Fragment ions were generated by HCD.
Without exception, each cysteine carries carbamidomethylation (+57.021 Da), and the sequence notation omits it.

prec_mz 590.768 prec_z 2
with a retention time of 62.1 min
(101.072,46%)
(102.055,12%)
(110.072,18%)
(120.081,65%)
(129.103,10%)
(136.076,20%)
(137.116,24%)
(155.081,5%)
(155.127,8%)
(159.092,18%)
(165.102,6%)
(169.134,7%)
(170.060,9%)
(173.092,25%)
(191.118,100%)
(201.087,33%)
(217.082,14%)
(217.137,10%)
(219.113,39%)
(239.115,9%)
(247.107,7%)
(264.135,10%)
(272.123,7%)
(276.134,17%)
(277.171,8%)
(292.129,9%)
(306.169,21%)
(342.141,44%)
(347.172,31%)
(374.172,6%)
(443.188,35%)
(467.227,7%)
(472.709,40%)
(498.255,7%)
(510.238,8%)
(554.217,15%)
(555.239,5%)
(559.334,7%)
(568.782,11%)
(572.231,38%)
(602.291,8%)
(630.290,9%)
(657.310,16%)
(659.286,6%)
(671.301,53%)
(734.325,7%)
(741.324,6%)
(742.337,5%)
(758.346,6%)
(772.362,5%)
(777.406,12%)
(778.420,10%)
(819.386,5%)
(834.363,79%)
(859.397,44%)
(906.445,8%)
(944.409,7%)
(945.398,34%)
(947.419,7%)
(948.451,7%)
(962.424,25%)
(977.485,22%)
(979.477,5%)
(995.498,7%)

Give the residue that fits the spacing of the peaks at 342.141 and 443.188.
A difference of 101.047 is observed; it matches threonine (T), residue mass 101.048.

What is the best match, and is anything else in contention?
AFQYVETHGE - 0.99

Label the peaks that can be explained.
- imm Q, 101.072
- imm E, 102.055
- imm H, 110.072
- imm F, 120.081
- imm Y, 136.076
- a2, 191.118
- b2, 219.113
- TH internal, 239.115
- QY-CO internal, 264.135
- FQ internal, 276.134
- QY internal, 292.129
- y3, 342.141
- b3, 347.172
- y4, 443.188
- VETH internal, 467.227
- y8-H2O 2+, 472.709
- b4, 510.238
- y5-H2O, 554.217
- y5, 572.231
- y6, 671.301
- y7, 834.363
- y8-H2O, 944.409
- y8-NH3, 945.398
- y8, 962.424

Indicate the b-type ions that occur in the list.
b2, b3 and b4.

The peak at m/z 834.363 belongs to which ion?
For m/z 834.363, the assignment is y7: the last 7 residues (YVETHGE), charge 1+.

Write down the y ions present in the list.
y3, y4, y5, y6, y7 and y8.

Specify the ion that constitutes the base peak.
m/z 191.118 corresponds to a2, i.e. the first 2 residues (AF), charge 1+, minus CO.